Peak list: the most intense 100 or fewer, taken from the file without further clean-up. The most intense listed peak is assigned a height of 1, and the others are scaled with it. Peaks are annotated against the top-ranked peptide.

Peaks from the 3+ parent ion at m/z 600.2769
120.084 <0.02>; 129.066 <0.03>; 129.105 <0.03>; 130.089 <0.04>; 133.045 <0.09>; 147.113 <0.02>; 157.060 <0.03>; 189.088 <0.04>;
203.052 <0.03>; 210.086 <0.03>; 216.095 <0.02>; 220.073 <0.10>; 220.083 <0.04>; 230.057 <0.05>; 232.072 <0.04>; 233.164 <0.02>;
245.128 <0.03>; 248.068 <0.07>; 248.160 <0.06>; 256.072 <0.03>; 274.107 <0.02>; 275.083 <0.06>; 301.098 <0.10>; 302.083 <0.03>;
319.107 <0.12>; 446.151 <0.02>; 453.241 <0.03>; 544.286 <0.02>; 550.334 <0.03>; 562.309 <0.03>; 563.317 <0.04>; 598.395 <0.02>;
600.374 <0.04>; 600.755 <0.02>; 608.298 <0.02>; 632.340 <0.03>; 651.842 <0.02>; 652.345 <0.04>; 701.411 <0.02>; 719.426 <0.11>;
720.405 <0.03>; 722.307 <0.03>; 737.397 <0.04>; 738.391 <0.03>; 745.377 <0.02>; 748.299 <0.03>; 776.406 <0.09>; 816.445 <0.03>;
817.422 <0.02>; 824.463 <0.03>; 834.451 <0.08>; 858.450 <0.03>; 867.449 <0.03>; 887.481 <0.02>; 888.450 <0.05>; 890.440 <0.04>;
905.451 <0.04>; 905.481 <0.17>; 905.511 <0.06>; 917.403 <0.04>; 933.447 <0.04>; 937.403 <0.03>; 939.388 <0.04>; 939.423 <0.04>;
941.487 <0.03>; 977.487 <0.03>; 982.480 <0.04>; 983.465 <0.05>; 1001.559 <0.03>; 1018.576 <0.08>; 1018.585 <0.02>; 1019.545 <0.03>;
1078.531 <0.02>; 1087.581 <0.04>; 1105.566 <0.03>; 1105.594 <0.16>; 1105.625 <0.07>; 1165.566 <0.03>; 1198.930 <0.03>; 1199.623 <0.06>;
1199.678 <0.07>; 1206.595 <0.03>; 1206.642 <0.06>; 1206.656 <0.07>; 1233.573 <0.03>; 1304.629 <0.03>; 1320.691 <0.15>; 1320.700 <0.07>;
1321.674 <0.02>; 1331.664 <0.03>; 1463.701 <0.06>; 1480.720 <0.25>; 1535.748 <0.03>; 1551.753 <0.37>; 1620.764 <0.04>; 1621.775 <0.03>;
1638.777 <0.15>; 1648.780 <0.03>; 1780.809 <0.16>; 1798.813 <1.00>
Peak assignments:
- 147.113: y1 +K
- 248.160: y2 +T
- 563.317: y5 +PFA
- 719.426: y6 +R
- 834.451: y7 +D
- 905.481: y8 +A
- 453.241: y8^2
- 1018.576: y9 +L
- 1105.594: y10 +S
- 1206.642: y11 +T
- 1320.691: y12 +N
- 1480.720: y13 +C[Carbamidomethyl]
- 1551.753: y14 +A
- 1638.777: y15 +S
- 248.068: b2 +C[Carbamidomethyl]S
- 319.107: b3 +A
- 130.089: y1-NH3
- 701.411: y6-H2O
- 816.445: y7-H2O
- 817.422: y7-NH3
- 887.481: y8-H2O
- 888.450: y8-NH3
- 1087.581: y10-H2O
- 651.842: y12-H2O^2
- 652.345: y12-NH3^2
- 1463.701: y13-NH3
- 1620.764: y15-H2O
- 230.057: b2-H2O
- 301.098: b3-H2O
- 133.045: a1
- 220.073: a2
- 1798.813: p
- 189.088: int. TS
- 216.095: int. NT
- 245.128: int. PF
- 1621.775: y15-H2O+i
Candidates: {"C[Carbamidomethyl]SAC[Carbamidomethyl]NTSLADRPFATK": "near certain, 99%"}
Molecular formula: C73H119N23O26S2
Theoretical neutral mass: 1797.8138 Da
Precursor mass error: -2.7 ppm
Matched intensity: 61%
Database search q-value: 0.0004
Precursor neutral mass: 1797.809 Da
Order not shown by the fragments: P12-A14

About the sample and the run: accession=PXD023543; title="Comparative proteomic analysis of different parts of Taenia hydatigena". Organism: Taenia hydatigena. The peptides come from proteins digested with trypsin. Recorded on TripleTOF 5600.